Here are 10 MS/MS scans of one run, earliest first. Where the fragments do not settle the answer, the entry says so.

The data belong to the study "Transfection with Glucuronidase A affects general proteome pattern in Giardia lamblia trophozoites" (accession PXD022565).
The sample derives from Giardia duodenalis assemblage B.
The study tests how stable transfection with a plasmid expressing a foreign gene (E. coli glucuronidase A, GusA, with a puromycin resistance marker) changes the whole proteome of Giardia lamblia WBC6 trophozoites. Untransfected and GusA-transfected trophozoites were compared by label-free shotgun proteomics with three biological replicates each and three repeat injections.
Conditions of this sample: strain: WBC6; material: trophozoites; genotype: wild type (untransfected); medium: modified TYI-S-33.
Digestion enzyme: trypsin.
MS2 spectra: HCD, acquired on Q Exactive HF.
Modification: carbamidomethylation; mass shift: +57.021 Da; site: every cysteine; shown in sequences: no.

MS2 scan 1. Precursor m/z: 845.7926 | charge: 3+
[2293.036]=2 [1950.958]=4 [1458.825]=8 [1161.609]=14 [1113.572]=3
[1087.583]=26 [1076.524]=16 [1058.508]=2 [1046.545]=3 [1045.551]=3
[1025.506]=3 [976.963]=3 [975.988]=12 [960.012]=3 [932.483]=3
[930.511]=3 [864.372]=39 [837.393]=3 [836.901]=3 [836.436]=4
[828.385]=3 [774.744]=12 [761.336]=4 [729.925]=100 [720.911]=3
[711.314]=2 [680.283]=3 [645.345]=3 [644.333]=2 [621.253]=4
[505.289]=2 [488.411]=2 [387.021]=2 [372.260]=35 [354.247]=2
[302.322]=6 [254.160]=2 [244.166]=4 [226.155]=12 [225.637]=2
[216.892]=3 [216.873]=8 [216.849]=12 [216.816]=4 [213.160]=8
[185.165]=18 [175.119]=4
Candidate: IVPSGYTDKDPRPLAPAPATDPKK as its M+1 isotope, probability 60%
Explained peaks:
372.260 → y3
729.925 → y14 2+
1161.609 → y22 2+
774.744 → y22 3+
213.160 → b2
1076.524 → b10
1058.508 → b10-H2O
185.165 → a2
226.155 → internal-PK
254.160 → internal-PR
621.253 → internal-PSGYTD

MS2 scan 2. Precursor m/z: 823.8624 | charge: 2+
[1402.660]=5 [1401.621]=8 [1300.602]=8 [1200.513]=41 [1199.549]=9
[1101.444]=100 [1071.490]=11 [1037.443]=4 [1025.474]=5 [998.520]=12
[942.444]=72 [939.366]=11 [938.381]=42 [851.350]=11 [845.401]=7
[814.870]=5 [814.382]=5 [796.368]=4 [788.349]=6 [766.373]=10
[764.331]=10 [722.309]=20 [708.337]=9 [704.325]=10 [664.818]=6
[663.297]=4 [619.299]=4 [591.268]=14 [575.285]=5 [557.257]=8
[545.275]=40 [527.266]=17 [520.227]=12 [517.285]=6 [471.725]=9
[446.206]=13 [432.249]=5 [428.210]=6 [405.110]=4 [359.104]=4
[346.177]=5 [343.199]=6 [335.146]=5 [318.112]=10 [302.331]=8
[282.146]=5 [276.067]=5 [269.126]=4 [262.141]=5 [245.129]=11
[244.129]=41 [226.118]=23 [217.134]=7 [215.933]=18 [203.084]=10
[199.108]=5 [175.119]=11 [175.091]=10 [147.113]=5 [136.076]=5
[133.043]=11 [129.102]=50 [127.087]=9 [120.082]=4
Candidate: AMDKVYSEMAGQCR as its M+1 isotope, probability 99%
Elemental formula: C66H108N20O23S3
Matched intensity: 50%
Cleavages seen: 11 of 13
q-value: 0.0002
Species: Giardia duodenalis
Stretches of unproven order: A1-M2, G11-Q12
Explained peaks:
175.119 → y1
335.146 → y2
520.227 → y4
591.268 → y5
722.309 → y6
851.350 → y7
938.381 → y8
1101.444 → y9
1200.513 → y10
203.084 → b2
318.112 → b3
446.206 → b4
545.275 → b5
708.337 → b6
527.266 → b5-H2O
1037.443 → b9-H2O
175.091 → a2
244.129 → internal-DK
343.199 → internal-DKV
133.043 → imm. C(cam)
136.076 → imm. Y

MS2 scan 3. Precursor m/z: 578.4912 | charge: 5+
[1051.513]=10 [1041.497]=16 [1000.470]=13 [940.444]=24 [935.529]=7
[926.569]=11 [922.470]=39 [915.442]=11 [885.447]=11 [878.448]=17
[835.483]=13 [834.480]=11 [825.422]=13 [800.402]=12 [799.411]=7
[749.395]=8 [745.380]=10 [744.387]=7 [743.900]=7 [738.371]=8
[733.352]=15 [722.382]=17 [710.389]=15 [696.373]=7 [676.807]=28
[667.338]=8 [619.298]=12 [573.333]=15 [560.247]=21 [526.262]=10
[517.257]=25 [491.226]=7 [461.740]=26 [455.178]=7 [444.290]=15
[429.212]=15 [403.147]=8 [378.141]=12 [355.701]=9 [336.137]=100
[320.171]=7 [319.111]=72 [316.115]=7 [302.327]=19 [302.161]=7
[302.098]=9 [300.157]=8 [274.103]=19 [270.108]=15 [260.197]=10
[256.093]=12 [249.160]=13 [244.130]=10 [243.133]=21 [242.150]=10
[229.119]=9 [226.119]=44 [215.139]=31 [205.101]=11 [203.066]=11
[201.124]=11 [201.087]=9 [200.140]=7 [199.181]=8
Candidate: GSVASDAEVLKHNLIDADEPDHEAVVR as its M+2 isotope, probability 90%
Elemental formula: C122H196N36O45
Matched intensity: 36%
Cleavages seen: 11 of 26
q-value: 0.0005
Stretches of unproven order: G1-V3, A4-K11, H12-L14, A17-D18, A24-R27
Explained peaks:
444.290 → y4
573.333 → y5
710.389 → y6
355.701 → y6 2+
825.422 → y7
922.470 → y8
461.740 → y8 2+
1051.513 → y9
526.262 → y9 2+
619.298 → y11 2+
676.807 → y12 2+
733.352 → y13 2+
915.442 → y16 2+
244.130 → b3
517.257 → y9-H2O 2+
226.119 → b3-H2O
256.093 → internal-ASD-H2O
274.103 → internal-ASD
300.157 → internal-AEV
302.098 → internal-DAD
316.115 → internal-DAE
403.147 → internal-SDAE

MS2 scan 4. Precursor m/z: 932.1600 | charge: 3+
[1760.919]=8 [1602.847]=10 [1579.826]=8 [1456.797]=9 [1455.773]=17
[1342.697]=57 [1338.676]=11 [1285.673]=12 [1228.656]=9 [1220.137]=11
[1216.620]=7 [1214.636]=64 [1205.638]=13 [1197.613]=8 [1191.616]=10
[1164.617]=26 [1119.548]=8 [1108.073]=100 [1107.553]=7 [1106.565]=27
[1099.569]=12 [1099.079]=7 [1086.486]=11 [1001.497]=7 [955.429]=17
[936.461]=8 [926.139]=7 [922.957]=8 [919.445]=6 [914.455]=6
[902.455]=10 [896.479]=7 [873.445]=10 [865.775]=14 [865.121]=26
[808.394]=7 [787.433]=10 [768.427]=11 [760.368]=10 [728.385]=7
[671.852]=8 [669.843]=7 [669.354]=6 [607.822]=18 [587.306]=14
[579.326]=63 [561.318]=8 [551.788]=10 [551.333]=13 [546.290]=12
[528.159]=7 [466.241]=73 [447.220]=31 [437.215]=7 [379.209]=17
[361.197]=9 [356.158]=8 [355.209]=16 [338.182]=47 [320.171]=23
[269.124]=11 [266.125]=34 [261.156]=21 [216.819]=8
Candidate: SIHQLPGNSVSAFIGAPSKDQLVGENK as its M+1 isotope, probability 99%
Elemental formula: C122H197N35O40
Matched intensity: 78%
Cleavages seen: 15 of 26
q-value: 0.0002
Stretches of unproven order: S1-I2, P6-V10, S11-A12, P17-K19, Q21-L22, G24-E25, N26-K27
Explained peaks:
261.156 → y2
447.220 → y4
546.290 → y5
787.433 → y7
902.455 → y8
1214.636 → y11
607.822 → y11 2+
1285.673 → y12
1342.697 → y13
671.852 → y13 2+
1455.773 → y14
1602.847 → y15
1760.919 → y17
1108.073 → y22 2+
1164.617 → y23 2+
1228.656 → y24 2+
865.121 → y25 3+
338.182 → b3
466.241 → b4
579.326 → b5
1191.616 → b12
1338.676 → b13
669.843 → b13 2+
1579.826 → b16
1099.569 → y10-H2O
1197.613 → y11-NH3
1220.137 → y24-NH3 2+
320.171 → b3-H2O
561.318 → b5-H2O
551.788 → b11-H2O 2+
587.306 → b12-H2O 2+
873.445 → b18-H2O 2+
551.333 → a5
926.139 → parent-NH3 3+
266.125 → internal-HQ
269.124 → internal-PGN
356.158 → internal-PGNS
379.209 → internal-IHQ
669.354 → internal-PSKDQL

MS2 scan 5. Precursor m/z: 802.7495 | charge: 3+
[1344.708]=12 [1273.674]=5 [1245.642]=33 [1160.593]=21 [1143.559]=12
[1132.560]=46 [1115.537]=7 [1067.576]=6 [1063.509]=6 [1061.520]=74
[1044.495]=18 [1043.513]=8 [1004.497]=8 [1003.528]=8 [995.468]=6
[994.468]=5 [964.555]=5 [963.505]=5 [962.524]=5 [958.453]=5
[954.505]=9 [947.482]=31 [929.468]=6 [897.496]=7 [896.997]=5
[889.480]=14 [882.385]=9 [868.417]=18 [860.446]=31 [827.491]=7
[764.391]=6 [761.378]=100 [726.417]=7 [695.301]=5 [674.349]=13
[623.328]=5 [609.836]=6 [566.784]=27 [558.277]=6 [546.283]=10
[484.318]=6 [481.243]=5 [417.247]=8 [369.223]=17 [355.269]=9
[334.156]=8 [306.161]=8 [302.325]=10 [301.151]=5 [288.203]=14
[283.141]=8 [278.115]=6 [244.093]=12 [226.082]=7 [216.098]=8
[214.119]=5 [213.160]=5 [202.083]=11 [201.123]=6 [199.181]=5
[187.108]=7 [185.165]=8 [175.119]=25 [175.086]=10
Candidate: KLIENQYNELVNSVSQEELR as its M+1 isotope, probability 99%
Elemental formula: C103H169N29O37
Matched intensity: 78%
Cleavages seen: 16 of 19
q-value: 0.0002
Stretches of unproven order: K1-I3, N5-Q6
Explained peaks:
175.119 → y1
288.203 → y2
417.247 → y3
546.283 → y4
674.349 → y5
761.378 → y6
860.446 → y7
947.482 → y8
1061.520 → y9
1160.593 → y10
1273.674 → y11
355.269 → b3
484.318 → b4
726.417 → b6
889.480 → b7
1003.528 → b8
1132.560 → b9
566.784 → b9 2+
1245.642 → b10
623.328 → b10 2+
1344.708 → b11
929.468 → y8-H2O
1043.513 → y9-H2O
1044.495 → y9-NH3
1143.559 → y10-NH3
1115.537 → b9-NH3
558.277 → b9-NH3 2+
764.391 → b13-H2O 2+
185.165 → internal-LV-CO
187.108 → internal-SV
202.083 → internal-NS
213.160 → internal-LV
214.119 → internal-VN
216.098 → internal-SQ
226.082 → internal-EN-H2O
244.093 → internal-EN
278.115 → internal-YN
283.141 → internal-VNS-H2O
301.151 → internal-VNS

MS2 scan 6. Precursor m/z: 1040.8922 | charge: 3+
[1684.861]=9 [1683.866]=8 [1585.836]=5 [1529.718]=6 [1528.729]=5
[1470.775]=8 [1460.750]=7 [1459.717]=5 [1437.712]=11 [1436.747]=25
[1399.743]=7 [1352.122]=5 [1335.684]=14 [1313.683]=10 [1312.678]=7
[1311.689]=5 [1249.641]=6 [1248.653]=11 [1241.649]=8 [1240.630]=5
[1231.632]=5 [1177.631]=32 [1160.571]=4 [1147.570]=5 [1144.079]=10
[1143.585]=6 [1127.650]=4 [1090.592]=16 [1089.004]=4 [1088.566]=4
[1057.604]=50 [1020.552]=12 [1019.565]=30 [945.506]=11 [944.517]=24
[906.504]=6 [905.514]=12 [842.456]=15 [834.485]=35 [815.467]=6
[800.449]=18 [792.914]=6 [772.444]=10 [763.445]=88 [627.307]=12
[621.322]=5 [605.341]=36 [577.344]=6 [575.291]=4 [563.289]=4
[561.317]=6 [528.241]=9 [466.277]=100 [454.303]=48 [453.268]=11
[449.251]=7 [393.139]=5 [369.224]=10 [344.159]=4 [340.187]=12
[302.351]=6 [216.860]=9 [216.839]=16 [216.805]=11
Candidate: TRFTVPIELPSSAANVTSASANAAPSLPPPR as its M+1 isotope, probability 99%
Elemental formula: C137H223N39O44
Matched intensity: 68%
Cleavages seen: 18 of 30
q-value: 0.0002
Stretches of unproven order: T1-V5, P6-I7, P10-A13, P25-L27, P29-R31
Explained peaks:
369.224 → y3
466.277 → y4
763.445 → y7
834.485 → y8
905.514 → y9
453.268 → y9 2+
1019.565 → y10
1090.592 → y11
1177.631 → y12
1248.653 → y13
1335.684 → y14
1436.747 → y15
1088.566 → y23 2+
605.341 → b5
815.467 → b7
944.517 → b8
1057.604 → b9
1399.743 → b13
1470.775 → b14
792.914 → b15 2+
842.456 → b16 2+
1143.585 → b23 2+
449.251 → y4-NH3
1231.632 → y13-NH3
1144.079 → y24-H2O 2+
1249.641 → y26-NH3 2+
1311.689 → b12-NH3
577.344 → a5
340.187 → internal-PIE
344.159 → internal-SAAN
528.241 → internal-PSSAAN

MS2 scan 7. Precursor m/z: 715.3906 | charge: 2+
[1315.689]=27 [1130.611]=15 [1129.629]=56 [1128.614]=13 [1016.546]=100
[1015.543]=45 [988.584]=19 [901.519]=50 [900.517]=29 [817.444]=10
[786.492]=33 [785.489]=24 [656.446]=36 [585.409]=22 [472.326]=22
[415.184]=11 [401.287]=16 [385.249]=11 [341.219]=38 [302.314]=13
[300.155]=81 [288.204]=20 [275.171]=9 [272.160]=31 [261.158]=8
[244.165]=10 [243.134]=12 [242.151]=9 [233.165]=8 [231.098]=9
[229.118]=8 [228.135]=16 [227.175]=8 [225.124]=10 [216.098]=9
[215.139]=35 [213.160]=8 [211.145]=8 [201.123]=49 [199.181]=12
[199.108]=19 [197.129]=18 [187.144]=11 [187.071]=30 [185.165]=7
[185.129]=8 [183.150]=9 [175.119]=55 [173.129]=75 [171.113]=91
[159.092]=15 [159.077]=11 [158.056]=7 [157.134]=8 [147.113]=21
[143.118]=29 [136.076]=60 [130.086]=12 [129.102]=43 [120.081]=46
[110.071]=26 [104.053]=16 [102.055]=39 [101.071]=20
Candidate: LGELDDEALAIIR as its M+2 isotope, probability 99%
Elemental formula: C62H106N16O22
Matched intensity: 45%
Cleavages seen: 11 of 12
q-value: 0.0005
Species: Giardia duodenalis
Stretches of unproven order: L1-G2
Explained peaks:
175.119 → y1
288.204 → y2
401.287 → y3
472.326 → y4
585.409 → y5
656.446 → y6
785.489 → y7
900.517 → y8
1015.543 → y9
171.113 → b2
300.155 → b3
143.118 → a2
272.160 → a3
415.184 → internal-GELD
102.055 → imm. E
786.492 → y7 13C
901.519 → y8 13C
1016.546 → y9 13C

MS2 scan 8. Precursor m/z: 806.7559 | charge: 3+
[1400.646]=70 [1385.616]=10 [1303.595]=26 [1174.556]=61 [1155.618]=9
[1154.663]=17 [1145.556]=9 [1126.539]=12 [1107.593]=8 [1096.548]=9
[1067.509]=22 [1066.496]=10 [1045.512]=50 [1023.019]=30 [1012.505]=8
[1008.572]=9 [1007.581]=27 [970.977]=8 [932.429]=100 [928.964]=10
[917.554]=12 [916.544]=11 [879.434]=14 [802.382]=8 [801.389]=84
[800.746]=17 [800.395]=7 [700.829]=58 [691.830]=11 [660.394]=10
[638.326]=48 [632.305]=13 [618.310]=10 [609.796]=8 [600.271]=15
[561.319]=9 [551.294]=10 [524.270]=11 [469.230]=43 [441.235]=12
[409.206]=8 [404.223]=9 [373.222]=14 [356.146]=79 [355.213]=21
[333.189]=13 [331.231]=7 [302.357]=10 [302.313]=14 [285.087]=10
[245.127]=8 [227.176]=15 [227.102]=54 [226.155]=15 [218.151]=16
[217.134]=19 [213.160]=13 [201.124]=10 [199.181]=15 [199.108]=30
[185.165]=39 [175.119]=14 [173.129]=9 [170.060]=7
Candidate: KPFPAIQDDNHFSFLVTELAK as its M+1 isotope, probability 98%
Elemental formula: C113H169N27O32
Matched intensity: 20%
Cleavages seen: 10 of 20
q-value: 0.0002
Stretches of unproven order: K1-P2, P4-D9, S13-L15, T17-E18, A20-K21
Explained peaks:
218.151 → y2
331.231 → y3
561.319 → y5
660.394 → y6
1007.581 → y9
1154.663 → y10
1023.019 → y18 2+
1096.548 → y19 2+
226.155 → b2
373.222 → b3
1012.505 → b9
1126.539 → b10
632.305 → b11 2+
879.434 → b15 2+
928.964 → b16 2+
201.124 → y2-NH3
355.213 → b3-H2O
970.977 → b17-NH3 2+
800.746 → parent-NH3 3+

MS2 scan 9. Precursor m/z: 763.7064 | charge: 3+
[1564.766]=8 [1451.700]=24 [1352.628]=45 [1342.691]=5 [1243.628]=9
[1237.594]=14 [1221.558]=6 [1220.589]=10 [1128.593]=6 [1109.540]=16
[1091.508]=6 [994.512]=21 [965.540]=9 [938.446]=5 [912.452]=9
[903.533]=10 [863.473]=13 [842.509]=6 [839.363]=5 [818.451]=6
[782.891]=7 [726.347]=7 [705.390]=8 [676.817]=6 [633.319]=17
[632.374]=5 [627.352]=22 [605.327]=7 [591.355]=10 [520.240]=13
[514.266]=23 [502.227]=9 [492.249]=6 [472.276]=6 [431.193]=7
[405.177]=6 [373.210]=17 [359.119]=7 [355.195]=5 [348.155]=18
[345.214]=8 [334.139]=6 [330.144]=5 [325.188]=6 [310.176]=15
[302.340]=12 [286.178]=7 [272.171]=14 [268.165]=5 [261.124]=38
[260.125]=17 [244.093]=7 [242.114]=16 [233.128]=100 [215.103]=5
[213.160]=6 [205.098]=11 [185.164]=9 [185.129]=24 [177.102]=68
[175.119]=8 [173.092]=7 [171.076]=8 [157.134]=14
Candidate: GFPYSTALVDQDMVHLGFYK as its M+1 isotope, probability 99%
Elemental formula: C107H154N24O30S
Matched intensity: 52%
Cleavages seen: 12 of 19
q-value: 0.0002
Stretches of unproven order: G1-F2, P3-Y4, S5-A7, V14-H15, G17-F18, Y19-K20
Explained peaks:
310.176 → y2
514.266 → y4
627.352 → y5
863.473 → y7
994.512 → y8
1109.540 → y9
1237.594 → y10
1352.628 → y11
676.817 → y11 2+
1451.700 → y12
726.347 → y12 2+
1564.766 → y13
782.891 → y13 2+
912.452 → y16 2+
205.098 → b2
1220.589 → y10-NH3
177.102 → a2
242.114 → internal-STA-H2O
260.125 → internal-STA
268.165 → internal-TAL-H2O
286.178 → internal-TAL
330.144 → internal-PYS-H2O
348.155 → internal-PYS
359.119 → internal-DQD
373.210 → internal-STAL
520.240 → internal-PYSTA
633.319 → internal-PYSTAL

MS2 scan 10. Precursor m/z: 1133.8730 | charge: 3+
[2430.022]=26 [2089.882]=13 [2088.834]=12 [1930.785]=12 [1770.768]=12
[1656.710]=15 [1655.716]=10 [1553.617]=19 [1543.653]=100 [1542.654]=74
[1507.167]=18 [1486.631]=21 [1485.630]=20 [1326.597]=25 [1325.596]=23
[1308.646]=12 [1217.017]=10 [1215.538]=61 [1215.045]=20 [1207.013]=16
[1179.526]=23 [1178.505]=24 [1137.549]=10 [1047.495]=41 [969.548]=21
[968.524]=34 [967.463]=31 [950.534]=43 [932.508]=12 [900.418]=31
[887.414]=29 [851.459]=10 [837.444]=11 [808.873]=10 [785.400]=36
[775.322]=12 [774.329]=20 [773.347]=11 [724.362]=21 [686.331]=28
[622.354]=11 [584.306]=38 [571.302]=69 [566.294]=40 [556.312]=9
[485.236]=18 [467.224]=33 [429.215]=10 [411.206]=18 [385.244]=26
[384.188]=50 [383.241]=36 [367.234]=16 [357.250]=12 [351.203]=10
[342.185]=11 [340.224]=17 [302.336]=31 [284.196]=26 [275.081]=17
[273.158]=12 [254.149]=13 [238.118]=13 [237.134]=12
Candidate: LLGTPSAQTVPLMSACN(+0.98)IGCFMFDVDGMHVK as its M+2 isotope, probability 90%
Elemental formula: C147H233N37O45S5
Matched intensity: 66%
Cleavages seen: 16 of 30
Stretches of unproven order: L1-G3, P5-V10, P11-M13, S14-A15, F21-M22, G27-M28, H29-K31
Explained peaks:
383.241 → y3
571.302 → y5
686.331 → y6
785.400 → y7
900.418 → y8
1047.495 → y9
1325.596 → y11
1485.630 → y12
1542.654 → y13
1655.716 → y14
1770.768 → y15
1930.785 → y16
2088.834 → y18
2430.022 → y21
1215.538 → y21 2+
1507.167 → y27 2+
284.196 → b3
385.244 → b4
968.524 → b10
1207.013 → y21-NH3 2+
367.234 → b4-H2O
622.354 → b7-H2O
851.459 → b9-H2O
950.534 → b10-H2O
357.250 → a4
237.134 → internal-HV
342.185 → internal-PLM
384.188 → internal-PSAQ
429.215 → internal-PLMS
485.236 → internal-PSAQT
584.306 → internal-PSAQTV
1326.597 → y11 13C
1486.631 → y12 13C
1543.653 → y13 13C
1656.710 → y14 13C